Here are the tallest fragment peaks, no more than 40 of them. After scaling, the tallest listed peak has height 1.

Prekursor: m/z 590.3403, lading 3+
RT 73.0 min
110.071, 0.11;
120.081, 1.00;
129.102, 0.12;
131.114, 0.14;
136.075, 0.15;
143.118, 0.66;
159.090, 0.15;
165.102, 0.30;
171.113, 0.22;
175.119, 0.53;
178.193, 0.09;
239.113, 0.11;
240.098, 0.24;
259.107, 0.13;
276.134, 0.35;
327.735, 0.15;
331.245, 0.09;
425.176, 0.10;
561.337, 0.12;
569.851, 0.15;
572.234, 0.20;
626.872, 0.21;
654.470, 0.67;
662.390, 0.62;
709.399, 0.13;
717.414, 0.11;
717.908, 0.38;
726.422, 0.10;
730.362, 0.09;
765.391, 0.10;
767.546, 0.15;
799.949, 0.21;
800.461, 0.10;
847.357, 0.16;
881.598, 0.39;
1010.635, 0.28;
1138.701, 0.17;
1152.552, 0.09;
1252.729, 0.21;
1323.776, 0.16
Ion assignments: 120.081 = Imm-F; 143.118 = a2; 171.113 = b2; 175.119 = y1; 276.134 = internal FQ; 327.735 = y5++; 331.245 = y2; 561.337 = y9-NH3++; 569.851 = y9++; 626.872 = y10++; 654.470 = y5; 662.390 = y11++; 717.414 = y12-H2O++; 717.908 = y12-NH3++; 726.422 = y12++; 767.546 = y6; 799.949 = y13++; 881.598 = y7; 1010.635 = y8; 1138.701 = y9; 1252.729 = y10; 1323.776 = y11
Best candidate: AVFQANQENLPILK(me2)R - very likely
Formula: C80H133N23O22; Calculated monoisotopic mass: 1767.9996 Da; Error: -0.3 ppm; Share of listed intensity explained: 74%; Cleavages seen: 11 of 14; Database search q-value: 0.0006; Stretches of unproven order: A1-V2, P11-L13

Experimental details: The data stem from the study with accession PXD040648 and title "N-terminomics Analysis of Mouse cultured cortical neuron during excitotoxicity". Organism: Mus musculus. Recorded for this sample: strain: C57BL/6; material: primary cortical neurons (embryonic, 7 days in vitro); medium: neurobasal medium with B27; extract: N-terminal peptide enrichment (TAILS); fraction: fraction 2. Enzymatic digestion was performed using trypsin. Mass spectrometer LTQ Orbitrap, fragmentation HCD.